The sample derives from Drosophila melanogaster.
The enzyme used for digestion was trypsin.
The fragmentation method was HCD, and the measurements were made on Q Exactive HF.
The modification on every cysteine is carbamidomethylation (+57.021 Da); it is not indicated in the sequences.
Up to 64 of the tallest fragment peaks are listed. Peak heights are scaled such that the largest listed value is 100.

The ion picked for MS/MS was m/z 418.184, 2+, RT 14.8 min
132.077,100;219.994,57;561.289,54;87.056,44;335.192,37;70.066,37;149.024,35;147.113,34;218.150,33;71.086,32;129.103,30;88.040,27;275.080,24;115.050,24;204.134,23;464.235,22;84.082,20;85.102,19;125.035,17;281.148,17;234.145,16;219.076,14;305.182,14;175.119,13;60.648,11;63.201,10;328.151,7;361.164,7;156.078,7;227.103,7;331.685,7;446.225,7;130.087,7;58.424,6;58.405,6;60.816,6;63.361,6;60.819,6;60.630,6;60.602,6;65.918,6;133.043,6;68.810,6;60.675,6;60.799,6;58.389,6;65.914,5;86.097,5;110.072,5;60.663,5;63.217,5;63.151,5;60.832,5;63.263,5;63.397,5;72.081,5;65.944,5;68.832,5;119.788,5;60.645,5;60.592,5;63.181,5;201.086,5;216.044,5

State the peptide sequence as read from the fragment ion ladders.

Precursor m/z 418.184, charge 2+, neutral mass 834.353 Da.

y series read C-terminus first; origin at water plus a proton (19.018):
y1 147.113: +128.095 = K
y2 234.145: +87.032 = S
y3 335.192: +101.047 = T
y4 464.235: +129.043 = E
y5 561.289: +97.054 = P
What remains between the final y ion and the whole peptide (MH+)? 274.07 = possibly C(+57.02) + N (order not shown)

So far the sequence reads [gap 274.07]PETSK, with masses in place of the unread parts.

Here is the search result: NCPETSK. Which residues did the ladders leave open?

NC(+57.02) accounts for the 274.07 gap (calc. 274.074).
The peptide's calculated mass is 834.354 Da.

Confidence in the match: 99%
Assignments: [(561.29, "y(5)+"), (87.06, "a(1)+"), (335.19, "y(3)+"), (70.07, "imm P"), (147.11, "y(1)+"), (129.10, "y(1)-H2O+"), (275.08, "b(2)+"), (464.24, "y(4)+"), (84.08, "imm K-NH3"), (281.15, "y(5)++"), (234.15, "y(2)+"), (328.15, "internal PET"), (361.16, "y(6)++"), (446.23, "y(4)-H2O+"), (130.09, "y(1)-NH3+"), (133.04, "imm C(cam)")]